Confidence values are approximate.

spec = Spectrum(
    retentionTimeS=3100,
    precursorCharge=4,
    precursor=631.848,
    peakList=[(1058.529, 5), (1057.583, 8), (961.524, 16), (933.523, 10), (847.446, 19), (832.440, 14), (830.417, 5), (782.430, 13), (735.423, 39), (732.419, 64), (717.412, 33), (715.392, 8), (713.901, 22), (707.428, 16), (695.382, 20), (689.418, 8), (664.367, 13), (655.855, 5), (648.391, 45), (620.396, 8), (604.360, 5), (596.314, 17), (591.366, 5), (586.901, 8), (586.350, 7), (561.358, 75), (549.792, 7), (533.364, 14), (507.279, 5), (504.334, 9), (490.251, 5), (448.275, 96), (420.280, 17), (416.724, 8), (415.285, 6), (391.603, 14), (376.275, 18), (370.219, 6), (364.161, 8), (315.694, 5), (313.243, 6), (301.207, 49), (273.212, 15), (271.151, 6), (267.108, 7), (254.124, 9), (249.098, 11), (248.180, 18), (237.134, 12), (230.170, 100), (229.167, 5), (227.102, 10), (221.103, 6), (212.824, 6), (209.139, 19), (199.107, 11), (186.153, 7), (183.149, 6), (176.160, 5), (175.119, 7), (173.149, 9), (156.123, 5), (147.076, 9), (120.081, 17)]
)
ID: [TMT6plex]-AFLSSPEHVNRPIN[Deamidated]GNGK[TMT6plex]Q (0.95)
Calculated monoisotopic mass: 2523.3600 Da | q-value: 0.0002 | Order taken from the database: P6-E7, N10-R11, P12-I13, G15-G17
Peak labels: 120.081 [immonium F]; 147.076 [y1]; 199.107 [internal PE-CO]; 209.139 [internal HV-CO]; 227.102 [internal PE]; 230.170 [intact tag]; 237.134 [internal HV]; 249.098 [internal EH-H2O]; 267.108 [internal EH]; 271.151 [internal NR]; 273.212 [a1]; 301.207 [b1]; 364.161 [internal PEH]; 370.219 [internal VNR]; 415.285 [internal GK[TMT6plex]]; 420.280 [a2]; 448.275 [b2]; 504.334 [y2]; 507.279 [internal HVNR]; 533.364 [a3]; 549.792 [b8++]; 561.358 [b3]; 586.350 [internal GNGK[TMT6plex]]; 620.396 [a4]; 648.391 [b4]; 655.855 [y10-NH3++]; 664.367 [y10++]; 707.428 [a5]; 713.901 [y11++]; 715.392 [y5-NH3]; 717.412 [b5-H2O]; 732.419 [y5]; 735.423 [b5]; 782.430 [y12++]; 830.417 [y6-NH3]; 847.446 [y6]; 933.523 [a7]; 961.524 [b7]; 1057.583 [y8]

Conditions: The sample was obtained from Mus musculus. The sample: material: liver. Digestion was done with trypsin. These spectra were measured on Q Exactive HF.